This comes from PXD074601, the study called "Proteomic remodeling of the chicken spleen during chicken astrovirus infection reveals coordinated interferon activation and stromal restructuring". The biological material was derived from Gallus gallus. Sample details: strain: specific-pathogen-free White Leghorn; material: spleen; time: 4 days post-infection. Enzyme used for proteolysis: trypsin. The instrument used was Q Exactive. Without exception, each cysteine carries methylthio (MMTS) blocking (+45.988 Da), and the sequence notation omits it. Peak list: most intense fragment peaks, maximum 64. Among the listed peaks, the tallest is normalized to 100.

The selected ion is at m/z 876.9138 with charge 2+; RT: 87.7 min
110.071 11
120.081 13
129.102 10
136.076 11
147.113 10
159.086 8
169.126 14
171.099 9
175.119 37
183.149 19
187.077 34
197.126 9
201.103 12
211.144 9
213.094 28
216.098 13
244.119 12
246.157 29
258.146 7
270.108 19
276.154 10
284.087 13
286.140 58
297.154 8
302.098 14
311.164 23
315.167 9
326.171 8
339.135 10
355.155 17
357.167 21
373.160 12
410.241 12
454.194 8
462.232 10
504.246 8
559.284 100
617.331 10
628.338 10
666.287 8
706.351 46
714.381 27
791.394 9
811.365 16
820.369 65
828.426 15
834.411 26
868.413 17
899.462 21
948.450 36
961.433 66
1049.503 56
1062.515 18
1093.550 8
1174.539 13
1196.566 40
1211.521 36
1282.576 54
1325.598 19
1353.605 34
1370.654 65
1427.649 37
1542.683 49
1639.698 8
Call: LPDGSSFTNQFPSEAR
Certainty: 99%
Lower-ranked matches: none
Formula: C76H113N21O27
Theoretical neutral mass: 1751.8115 Da
Explained intensity: 45%
Cleavages seen: 12 of 15
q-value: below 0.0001
Species: Gallus gallus
Neutral mass: 1751.813 Da
Residues the ladder does not order: G4-S6, S13-E14
Peaks accounted for: y1 = 175.119, y2 = 246.157, y4 = 462.232, y5 = 559.284, y6 = 706.351, y7 = 834.411, y8 = 948.450, y9 = 1049.503, y10 = 1196.566, y13 = 1427.649, y14 = 1542.683, y15++ = 820.369, b2 = 211.144, b3 = 326.171, y12-NH3 = 1353.605, y15-H2O++ = 811.365, a2 = 183.149, internal-TN = 216.098, internal-PDG = 270.108, F immonium = 120.081